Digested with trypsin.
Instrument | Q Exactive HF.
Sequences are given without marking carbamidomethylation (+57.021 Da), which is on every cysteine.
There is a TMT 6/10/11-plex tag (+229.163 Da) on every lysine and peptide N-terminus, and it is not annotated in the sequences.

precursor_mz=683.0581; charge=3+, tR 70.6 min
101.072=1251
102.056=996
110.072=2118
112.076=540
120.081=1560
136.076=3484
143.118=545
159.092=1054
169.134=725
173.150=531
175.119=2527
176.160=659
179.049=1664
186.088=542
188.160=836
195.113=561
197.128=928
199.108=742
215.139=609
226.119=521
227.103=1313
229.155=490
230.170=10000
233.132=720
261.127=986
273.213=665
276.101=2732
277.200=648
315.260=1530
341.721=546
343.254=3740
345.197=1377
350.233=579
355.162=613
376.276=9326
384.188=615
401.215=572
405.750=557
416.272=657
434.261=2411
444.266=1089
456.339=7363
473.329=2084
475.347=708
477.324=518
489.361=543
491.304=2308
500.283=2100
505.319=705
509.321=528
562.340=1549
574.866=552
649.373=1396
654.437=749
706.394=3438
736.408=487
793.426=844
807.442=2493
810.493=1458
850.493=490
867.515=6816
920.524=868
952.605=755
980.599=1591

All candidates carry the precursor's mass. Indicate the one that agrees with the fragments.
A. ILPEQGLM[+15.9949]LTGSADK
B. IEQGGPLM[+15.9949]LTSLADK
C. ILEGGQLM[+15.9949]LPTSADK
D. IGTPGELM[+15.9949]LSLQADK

Option A, ILPEQGLM[+15.9949]LTGSADK. Count the b and y ions that match: 12 for A, 4 for B, 6 for C and 4 for D.

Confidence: secure, 99%
Assigned peaks: 101.072 -> imm Q, 102.056 -> imm E, 186.088 -> int QG, 197.128 -> int LT-H2O, 199.108 -> int PE-CO, 215.139 -> int LT, 227.103 -> int PE, 230.170 -> tag ion, 233.132 -> int LM[+15.9949]-CO, 261.127 -> int LM[+15.9949], 315.260 -> a1, 343.254 -> b1, 355.162 -> int PEQ, 376.276 -> y1, 456.339 -> b2, 491.304 -> y2, 562.340 -> y3, 649.373 -> y4, 706.394 -> y5, 807.442 -> y6, 810.493 -> b5, 850.493 -> b6-NH3, 867.515 -> b6, 920.524 -> y7, 952.605 -> a7, 980.599 -> b7